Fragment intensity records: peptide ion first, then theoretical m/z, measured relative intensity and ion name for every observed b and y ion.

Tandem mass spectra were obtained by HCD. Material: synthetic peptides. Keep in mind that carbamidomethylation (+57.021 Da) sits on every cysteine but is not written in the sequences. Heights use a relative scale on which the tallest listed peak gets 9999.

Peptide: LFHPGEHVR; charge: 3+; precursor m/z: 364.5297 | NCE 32
175.119 / 2098 "y1"
206.127 / 547 "y3^2"
261.160 / 1283 "b2"
274.187 / 610 "y2"
299.159 / 505 "y5^2"
347.685 / 9921 "y6^2"
398.219 / 2009 "b3"
411.246 / 1307 "y3"
416.215 / 4284 "y7^2"
489.749 / 582 "y8^2"
540.289 / 779 "y4"
552.293 / 320 "b5"
597.310 / 3491 "y5"
681.336 / 111 "b6"
694.363 / 9999 "y6"
818.394 / 53 "b7"

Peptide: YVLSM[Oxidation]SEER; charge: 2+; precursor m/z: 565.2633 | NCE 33
175.119 / 1733 "y1"
263.139 / 5214 "b2"
304.162 / 1161 "y2"
334.139 / 271 "y5^2"
376.223 / 244 "b3"
377.655 / 447 "y6^2"
433.204 / 298 "y3"
434.197 / 1008 "y7^2"
483.732 / 87 "y8^2"
520.236 / 1870 "y4"
667.272 / 1772 "y5"
754.304 / 6664 "y6"
867.388 / 9999 "y7"
966.456 / 922 "y8"

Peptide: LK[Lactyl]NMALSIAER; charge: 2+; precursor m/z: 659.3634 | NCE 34
175.119 / 2203 "y1"
304.162 / 268 "y2"
314.207 / 2907 "b2"
375.199 / 523 "y3"
428.250 / 1566 "b3"
488.283 / 416 "y4"
559.291 / 322 "b4"
575.315 / 1775 "y5"
630.328 / 211 "b5"
688.399 / 2247 "y6"
759.436 / 3447 "y7"
890.476 / 2496 "y8"
943.528 / 718 "b8"
1004.519 / 9999 "y9"
1204.635 / 783 "y10"

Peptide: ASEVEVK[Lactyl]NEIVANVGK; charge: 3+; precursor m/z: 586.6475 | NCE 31
147.113 / 4292 "y1"
152.105 / 49 "y3^2"
159.076 / 2502 "b2"
204.134 / 9999 "y2"
288.119 / 2492 "b3"
294.179 / 306 "y6^2"
303.203 / 2890 "y3"
350.721 / 160 "y7^2"
387.187 / 1883 "b4"
408.211 / 131 "b7^2"
417.246 / 2269 "y4"
472.264 / 7426 "y9^2"
488.283 / 4943 "y5"
516.230 / 2583 "b5"
529.754 / 173 "b9^2"
572.322 / 611 "y10^2"
615.298 / 1537 "b6"
621.856 / 212 "y11^2"
671.348 / 80 "b12^2"
700.435 / 3632 "y7"
735.912 / 131 "y13^2"
806.415 / 19 "b15^2"
829.478 / 1361 "y8"
929.457 / 296 "b8"
943.521 / 3608 "y9"
1143.637 / 273 "y10"
1171.584 / 38 "b10"
1242.705 / 110 "y11"
1270.652 / 69 "b11"
1341.690 / 37 "b12"

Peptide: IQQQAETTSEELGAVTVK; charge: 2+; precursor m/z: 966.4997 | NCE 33
147.113 / 4680 "y1"
242.150 / 9999 "b2"
246.181 / 1462 "y2"
347.229 / 6401 "y3"
370.208 / 4455 "b3"
446.297 / 3757 "y4"
498.267 / 1853 "b4"
517.334 / 1428 "y5"
574.356 / 5634 "y6"
687.440 / 3974 "y7"
816.483 / 2141 "y8"
945.525 / 1644 "y9"
1032.557 / 6816 "y10"
1133.605 / 7328 "y11"
1234.652 / 8139 "y12"
1363.695 / 6572 "y13"
1434.732 / 9267 "y14"
1562.791 / 2932 "y15"

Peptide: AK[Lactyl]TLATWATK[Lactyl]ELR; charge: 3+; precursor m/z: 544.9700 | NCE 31
175.119 / 9999 "y1"
209.126 / 114 "y3^2"
272.160 / 4030 "b2"
288.203 / 4763 "y2"
309.184 / 1341 "y4^2"
359.708 / 1998 "y5^2"
373.208 / 4240 "b3"
395.227 / 1020 "y6^2"
417.246 / 4094 "y3"
422.732 / 261 "b7^2"
458.250 / 1142 "b8^2"
486.292 / 1567 "b4"
538.790 / 38 "y8^2"
557.329 / 1057 "b5"
617.362 / 5146 "y4"
658.377 / 1076 "b6"
718.409 / 8700 "y5"
789.446 / 6850 "y6"
844.456 / 781 "b7"
915.493 / 531 "b8"
975.526 / 1736 "y7"
1076.573 / 229 "y8"
1147.611 / 272 "y9"
1216.657 / 40 "b10"

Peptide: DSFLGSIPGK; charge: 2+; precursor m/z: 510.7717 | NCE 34
147.113 / 956 "y1"
203.066 / 713 "b2"
204.134 / 1122 "y2"
301.187 / 9999 "y3"
350.135 / 711 "b3"
414.271 / 425 "y4"
501.303 / 248 "y5"
558.325 / 3391 "y6"
671.409 / 1672 "y7"
818.477 / 321 "y8"

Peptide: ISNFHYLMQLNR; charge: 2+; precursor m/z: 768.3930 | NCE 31
175.119 / 9999 "y1"
201.123 / 5419 "b2"
289.162 / 823 "y2"
315.166 / 3791 "b3"
402.246 / 1459 "y3"
462.235 / 811 "b4"
469.250 / 542 "y7^2"
530.305 / 1463 "y4"
537.779 / 2702 "y8^2"
567.774 / 219 "b9^2"
599.294 / 2326 "b5"
611.313 / 2457 "y9^2"
624.316 / 1542 "b10^2"
661.345 / 2427 "y5"
668.335 / 2964 "y10^2"
711.851 / 763 "y11^2"
762.357 / 1931 "b6"
774.429 / 5190 "y6"
937.492 / 6782 "y7"
1074.551 / 2326 "y8"
1221.620 / 598 "y9"
1247.624 / 263 "b10"
1335.663 / 517 "y10"

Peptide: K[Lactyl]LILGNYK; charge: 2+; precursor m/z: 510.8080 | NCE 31
147.113 / 1553 "y1"
310.176 / 1286 "y2"
314.207 / 3300 "b2"
354.208 / 17 "y6^2"
356.224 / 88 "b6^2"
424.219 / 503 "y3"
427.292 / 2036 "b3"
481.241 / 3984 "y4"
540.376 / 148 "b4"
594.325 / 5458 "y5"
597.397 / 85 "b5"
707.409 / 9999 "y6"
711.440 / 89 "b6"
820.493 / 2025 "y7"
874.503 / 28 "b7"